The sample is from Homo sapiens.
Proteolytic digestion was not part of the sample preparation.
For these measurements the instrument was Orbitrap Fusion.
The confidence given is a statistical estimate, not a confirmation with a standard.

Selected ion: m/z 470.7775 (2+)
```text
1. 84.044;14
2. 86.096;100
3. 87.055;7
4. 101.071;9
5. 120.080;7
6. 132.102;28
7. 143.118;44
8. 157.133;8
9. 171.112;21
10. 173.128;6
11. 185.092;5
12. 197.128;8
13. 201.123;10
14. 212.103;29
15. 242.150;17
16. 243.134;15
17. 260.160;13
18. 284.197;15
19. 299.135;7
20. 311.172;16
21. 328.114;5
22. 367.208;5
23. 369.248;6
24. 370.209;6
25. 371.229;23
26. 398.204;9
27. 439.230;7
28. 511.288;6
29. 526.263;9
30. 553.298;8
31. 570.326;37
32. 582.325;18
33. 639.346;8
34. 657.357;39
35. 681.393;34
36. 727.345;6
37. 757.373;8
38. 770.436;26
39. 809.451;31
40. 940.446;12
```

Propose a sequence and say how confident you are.
GLISPNVQL
Assignment confidence: confident

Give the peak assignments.
| m/z | ion |
|---|---|
| 132.102 | y1 +L |
| 260.160 | y2 +Q |
| 570.326 | y5 +PNV |
| 657.357 | y6 +S |
| 770.436 | y7 +I |
| 171.112 | b2 +GL |
| 284.197 | b3 +I |
| 371.229 | b4 +S |
| 582.325 | b6 +PN |
| 681.393 | b7 +V |
| 809.451 | b8 +Q |
| 242.150 | y2-H2O |
| 243.134 | y2-NH3 |
| 553.298 | y5-NH3 |
| 639.346 | y6-H2O |
| 143.118 | a2 |
| 173.128 | IS-CO internal |
| 185.092 | SP internal |
| 201.123 | IS internal |
| 212.103 | PN internal |
| 299.135 | SPN internal |
| 311.172 | PNV internal |
| 398.204 | SPNV internal |
| 439.230 | PNVQ internal |
| 84.044 | Q-NH3 immonium |
| 86.096 | L/I immonium |
| 87.055 | N immonium |
| 101.071 | Q immonium |